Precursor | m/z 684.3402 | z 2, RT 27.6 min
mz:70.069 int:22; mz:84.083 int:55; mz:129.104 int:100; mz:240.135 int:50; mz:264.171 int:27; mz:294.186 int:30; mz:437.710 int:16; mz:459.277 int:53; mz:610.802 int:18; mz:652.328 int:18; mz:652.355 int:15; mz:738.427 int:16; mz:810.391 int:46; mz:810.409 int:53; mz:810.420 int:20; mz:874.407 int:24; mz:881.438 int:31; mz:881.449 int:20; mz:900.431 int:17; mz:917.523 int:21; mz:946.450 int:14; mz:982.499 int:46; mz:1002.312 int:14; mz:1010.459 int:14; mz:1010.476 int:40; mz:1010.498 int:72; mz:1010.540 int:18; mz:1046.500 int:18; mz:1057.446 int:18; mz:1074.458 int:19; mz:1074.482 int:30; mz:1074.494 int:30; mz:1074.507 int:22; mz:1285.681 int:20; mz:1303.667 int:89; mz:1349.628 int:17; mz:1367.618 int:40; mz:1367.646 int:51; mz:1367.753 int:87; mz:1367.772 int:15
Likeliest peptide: IERM[Oxidation]VNDAEKF, toss-up
Observed mass: 1366.666 Da
What each peak is: 294.186 = y2 +KF; 874.407 = b7; 437.710 = b7++; 1074.494 = b9 +AE; 810.409 = b7-CH4SO; 881.449 = b8-CH4SO; 1057.446 = b9-NH3; 1046.500 = a9

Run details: The biological source of the sample is Homo sapiens. Conditions of this sample: strain: LCL 721.220; material: B-lymphoblast cell line; genotype: HLA-B*44:05 with tapasin; extract: MHC class I immunoaffinity purified peptides, acid eluted; fraction: 4. No digest: the peptides were measured without adding a protease. The data come from TripleTOF 5600.